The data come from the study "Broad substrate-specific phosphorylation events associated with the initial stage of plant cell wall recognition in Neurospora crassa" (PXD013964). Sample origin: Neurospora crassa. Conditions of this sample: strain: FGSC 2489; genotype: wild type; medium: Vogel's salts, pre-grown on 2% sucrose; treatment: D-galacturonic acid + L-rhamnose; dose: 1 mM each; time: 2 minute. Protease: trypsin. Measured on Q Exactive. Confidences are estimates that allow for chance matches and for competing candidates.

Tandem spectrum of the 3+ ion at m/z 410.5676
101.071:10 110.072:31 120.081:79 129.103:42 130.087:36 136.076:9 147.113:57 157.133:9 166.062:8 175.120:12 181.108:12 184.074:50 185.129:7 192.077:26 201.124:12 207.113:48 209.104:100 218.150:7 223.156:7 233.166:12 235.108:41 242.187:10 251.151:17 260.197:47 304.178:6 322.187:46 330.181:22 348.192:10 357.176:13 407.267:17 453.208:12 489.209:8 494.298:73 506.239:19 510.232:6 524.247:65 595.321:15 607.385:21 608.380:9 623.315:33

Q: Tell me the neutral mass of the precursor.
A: 1228.681 Da, where the mass equals 3 times (m/z − 1.00728).

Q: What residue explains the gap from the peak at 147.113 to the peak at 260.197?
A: The spacing comes out at 113.084. That corresponds to leucine or isoleucine (L/I), residue mass 113.084.

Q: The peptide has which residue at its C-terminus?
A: That is lysine (K).

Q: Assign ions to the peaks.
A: 147.113 -> y1 +K, 260.197 -> y2 +L, 407.267 -> y3 +F, 494.298 -> y4 +S, 607.385 -> y5 +L, 209.104 -> b2 +AH, 322.187 -> b3 +L, 524.247 -> b5 +SD, 623.315 -> b6 +V, 129.103 -> y1-H2O, 130.087 -> y1-NH3, 242.187 -> y2-H2O, 304.178 -> b3-H2O, 506.239 -> b5-H2O, 181.108 -> a2, 595.321 -> a6, 201.124 -> internal-LS, 207.113 -> internal-SF-CO, 223.156 -> internal-HL-CO, 235.108 -> internal-SF, 251.151 -> internal-HL, 330.181 -> internal-LSF-H2O, 348.192 -> internal-LSF, 453.208 -> internal-HLSD, 110.072 -> imm(H), 120.081 -> imm(F)

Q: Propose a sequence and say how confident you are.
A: AHLSDVLSFLK, very strong, 99%

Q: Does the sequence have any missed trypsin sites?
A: None present.

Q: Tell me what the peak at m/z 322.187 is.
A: The peak at m/z 322.187 belongs to b3, i.e. the first 3 residues (AHL), charge 1+.

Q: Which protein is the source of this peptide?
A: F-box domain-containing protein (NCU07419, Q7S1F4), residues 412 to 422.

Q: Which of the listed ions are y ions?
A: y1, y2, y3, y4 and y5.